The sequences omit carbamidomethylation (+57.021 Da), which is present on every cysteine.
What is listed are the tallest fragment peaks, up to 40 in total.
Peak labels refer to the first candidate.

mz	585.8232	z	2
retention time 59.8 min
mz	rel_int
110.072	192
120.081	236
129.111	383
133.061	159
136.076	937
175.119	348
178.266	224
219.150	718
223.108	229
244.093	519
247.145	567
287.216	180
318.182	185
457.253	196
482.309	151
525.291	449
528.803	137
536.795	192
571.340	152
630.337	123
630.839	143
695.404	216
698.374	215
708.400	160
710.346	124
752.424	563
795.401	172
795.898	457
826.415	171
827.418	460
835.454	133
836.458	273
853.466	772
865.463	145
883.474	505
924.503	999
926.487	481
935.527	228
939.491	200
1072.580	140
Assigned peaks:
- 175.119: y1
- 525.291: y5
- 695.404: y7
- 752.424: y8
- 853.466: y9
- 924.503: y10
- 247.145: b2
- 318.182: b3
- 835.454: y9-H2O
- 219.150: a2
- 110.072: Imm-H
- 120.081: Imm-F
Proposed sequence: VFATGGIGGVHR - 0.99
Modified residues: none
Precursor mass error: +1.1 ppm
Cleavages seen: 6 of 11
From protein: Pseudouridine-5'-phosphate glycosidase (psuG, Q2K7T1)
Taxon: Rhizobium etli
Residues whose order the peaks leave open: V1-F2, G6-I7, G8-H11

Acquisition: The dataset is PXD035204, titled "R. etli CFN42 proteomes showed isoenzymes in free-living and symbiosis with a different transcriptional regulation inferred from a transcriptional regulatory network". Sample origin: Rhizobium etli CFN 42. Sample conditions: strain: CFN42; material: free-living cells; setting: free-living culture; time: 6 h growth; medium: minimal medium with ammonium chloride and succinate. The digest was prepared with trypsin. The instrument was LTQ, and the fragmentation method was HCD.